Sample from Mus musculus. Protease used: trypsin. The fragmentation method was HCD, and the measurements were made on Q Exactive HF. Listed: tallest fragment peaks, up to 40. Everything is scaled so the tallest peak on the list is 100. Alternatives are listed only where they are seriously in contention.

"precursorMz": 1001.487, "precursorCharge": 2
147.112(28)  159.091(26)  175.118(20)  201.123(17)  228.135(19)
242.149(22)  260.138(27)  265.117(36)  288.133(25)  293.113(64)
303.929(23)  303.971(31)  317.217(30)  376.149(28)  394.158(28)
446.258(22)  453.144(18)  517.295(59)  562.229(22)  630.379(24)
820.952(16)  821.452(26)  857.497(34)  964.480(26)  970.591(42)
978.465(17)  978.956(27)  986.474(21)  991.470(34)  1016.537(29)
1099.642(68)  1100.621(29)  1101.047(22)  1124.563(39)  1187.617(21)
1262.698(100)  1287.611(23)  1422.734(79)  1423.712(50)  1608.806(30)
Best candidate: YETWC(cam)YELNLIAEGLK
How sure: near certain
Modifications: carbamidomethylation on C5; Molecular formula: C92H136N20O28S; Theoretical neutral mass: 2000.9554 Da; Matched intensity: 62%; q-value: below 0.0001; Protein: AMP deaminase 1 (Ampd1, Q3V1D3); Position in protein: 727-742; Neutral mass: 2000.959 Da; Residues whose order the peaks leave open: Y1-E2, N9-L10, G14-L15
Peak assignments: 147.112 -> y1 | 159.091 -> immonium W | 228.135 -> internal LN | 260.138 -> internal TW-CO | 265.117 -> a2 | 288.133 -> internal TW | 293.113 -> b2 | 317.217 -> y3 | 376.149 -> b3-H2O | 394.158 -> b3 | 446.258 -> y4 | 453.144 -> internal C(cam)YE | 517.295 -> y5 | 562.229 -> b4-H2O | 630.379 -> y6 | 857.497 -> y8 | 970.591 -> y9 | 1099.642 -> y10 | 1262.698 -> y11 | 1422.734 -> y12 | 1608.806 -> y13